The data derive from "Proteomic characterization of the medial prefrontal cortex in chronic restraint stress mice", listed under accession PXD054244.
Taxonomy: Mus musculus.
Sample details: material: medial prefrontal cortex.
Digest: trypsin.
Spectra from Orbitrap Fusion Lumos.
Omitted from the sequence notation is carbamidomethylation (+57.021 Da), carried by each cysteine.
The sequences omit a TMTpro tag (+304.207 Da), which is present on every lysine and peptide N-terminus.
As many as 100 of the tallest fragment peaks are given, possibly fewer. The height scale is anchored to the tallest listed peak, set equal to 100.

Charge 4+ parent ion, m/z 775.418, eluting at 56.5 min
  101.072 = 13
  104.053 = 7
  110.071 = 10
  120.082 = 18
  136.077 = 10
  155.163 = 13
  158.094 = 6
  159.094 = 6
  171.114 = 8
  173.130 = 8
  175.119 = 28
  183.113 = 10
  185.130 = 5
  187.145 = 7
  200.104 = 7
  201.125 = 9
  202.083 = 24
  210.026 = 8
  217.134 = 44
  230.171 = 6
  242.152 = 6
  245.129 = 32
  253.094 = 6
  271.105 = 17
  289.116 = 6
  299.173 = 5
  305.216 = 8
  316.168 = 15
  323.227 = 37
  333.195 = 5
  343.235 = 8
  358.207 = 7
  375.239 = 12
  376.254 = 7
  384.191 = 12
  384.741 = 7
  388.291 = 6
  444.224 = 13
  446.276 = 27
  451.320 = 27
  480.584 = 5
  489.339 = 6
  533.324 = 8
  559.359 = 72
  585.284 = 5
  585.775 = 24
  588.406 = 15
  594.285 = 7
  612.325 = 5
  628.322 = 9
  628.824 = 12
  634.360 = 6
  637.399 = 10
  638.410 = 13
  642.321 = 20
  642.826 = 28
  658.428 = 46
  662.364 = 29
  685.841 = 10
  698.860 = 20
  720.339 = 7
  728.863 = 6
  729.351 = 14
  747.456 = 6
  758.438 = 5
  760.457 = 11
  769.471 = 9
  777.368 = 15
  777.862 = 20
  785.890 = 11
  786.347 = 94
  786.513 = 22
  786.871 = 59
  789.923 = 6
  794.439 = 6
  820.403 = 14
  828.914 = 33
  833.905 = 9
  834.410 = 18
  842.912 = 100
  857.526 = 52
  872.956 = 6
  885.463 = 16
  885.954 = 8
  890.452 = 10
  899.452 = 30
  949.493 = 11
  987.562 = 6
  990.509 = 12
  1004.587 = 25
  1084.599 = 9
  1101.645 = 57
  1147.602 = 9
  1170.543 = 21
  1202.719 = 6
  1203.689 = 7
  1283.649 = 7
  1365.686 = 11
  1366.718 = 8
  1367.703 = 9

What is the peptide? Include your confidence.
- NSSLPSEQHGDDLIVTPFAQVLASLR (confident)

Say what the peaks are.
842.912 b13 2+
559.359 y5
1101.645 y10
857.526 y8
658.428 y6
899.452 b14 2+
642.826 b9 2+
175.119 y1
446.276 y4
1004.587 y9
777.862 b12-NH3 2+
120.082 immonium F
834.410 b13-NH3 2+
777.368 b12-H2O 2+
316.168 internal-PFA
101.072 immonium Q
444.224 internal-PFAQ
990.509 b16-H2O 2+
375.239 y3
890.452 b14-H2O 2+
110.071 immonium H
769.471 y7-NH3
1147.602 b8
833.905 b13-H2O 2+
1084.599 y10-NH3
305.216 whole tag
384.741 y7-H2O 2+
358.207 y3-NH3
720.339 b11-NH3 2+
728.863 b11 2+
158.094 y1-NH3
987.562 y9-NH3
299.173 internal-AQV

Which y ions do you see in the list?
y1, y3, y4, y5, y6, y8, y9 and y10.

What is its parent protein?
Phosphodiesterase (Pde4b, B1AWC9), residues 152 to 177.

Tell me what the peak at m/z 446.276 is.
What appears at m/z 446.276 is y4, namely the last 4 residues (ASLR), charge 1+.

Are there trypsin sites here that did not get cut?
No, none.